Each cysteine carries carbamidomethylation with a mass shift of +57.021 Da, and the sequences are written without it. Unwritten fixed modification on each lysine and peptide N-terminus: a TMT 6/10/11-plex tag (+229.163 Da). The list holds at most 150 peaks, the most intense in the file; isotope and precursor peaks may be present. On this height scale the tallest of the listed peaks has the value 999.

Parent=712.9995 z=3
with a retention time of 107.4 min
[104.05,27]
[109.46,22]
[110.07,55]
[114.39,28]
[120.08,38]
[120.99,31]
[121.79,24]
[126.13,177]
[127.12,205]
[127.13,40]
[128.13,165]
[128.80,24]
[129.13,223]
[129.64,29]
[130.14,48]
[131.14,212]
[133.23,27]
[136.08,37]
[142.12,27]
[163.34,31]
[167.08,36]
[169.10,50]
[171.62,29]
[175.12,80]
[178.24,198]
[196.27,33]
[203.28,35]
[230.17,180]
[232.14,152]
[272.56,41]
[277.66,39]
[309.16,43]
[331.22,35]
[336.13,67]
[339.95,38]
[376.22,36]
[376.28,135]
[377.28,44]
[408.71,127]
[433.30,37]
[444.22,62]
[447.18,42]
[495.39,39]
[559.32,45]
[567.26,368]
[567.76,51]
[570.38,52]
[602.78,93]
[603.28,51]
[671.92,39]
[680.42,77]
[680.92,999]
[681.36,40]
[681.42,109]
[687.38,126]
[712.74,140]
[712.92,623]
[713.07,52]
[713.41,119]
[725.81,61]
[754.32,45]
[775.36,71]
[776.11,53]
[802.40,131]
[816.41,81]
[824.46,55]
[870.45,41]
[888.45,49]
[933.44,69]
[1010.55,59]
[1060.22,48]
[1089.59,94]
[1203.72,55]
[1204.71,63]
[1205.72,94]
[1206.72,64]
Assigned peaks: y1 +R (175.12); y2 +G (232.14); y5 +VLD (559.32); y7 +GA (687.38); y8 +D (802.40); y9 +M (933.44); b5 (816.41); b5(2+) (408.71); b6(2+) +A (444.22); b8(2+) +MD (567.26); b9(2+) +A (602.78); b11(2+) +MD (725.81); b12(2+) +G (754.32); immonium M (104.05); whole tag (230.17); tag reporter (126.13); tag reporter (127.12); tag reporter (127.13); tag reporter (128.13); tag reporter (129.13); tag reporter (130.14); tag reporter (131.14); b8(2+) iso1 (567.76)
Proposed peptide: RDAEDAMDAMDGAVLDGR (99%)
Modified residues: only the fixed ones | Formula: C82[13C]4H142N25[15N]O33S2 | Calculated mass: 2135.9779 Da | Explained intensity: 39% | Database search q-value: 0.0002 | Organism: Felis catus | Neutral mass: 2135.977 Da | Order taken from the database: R1-D5, M7-D8, V14-D16

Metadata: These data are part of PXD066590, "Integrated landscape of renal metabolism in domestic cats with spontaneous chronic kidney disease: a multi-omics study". Source species: Felis catus. Conditions of this sample: material: kidney cortex. Enzyme used for proteolysis: trypsin. Instrument for these spectra: Orbitrap Fusion Lumos.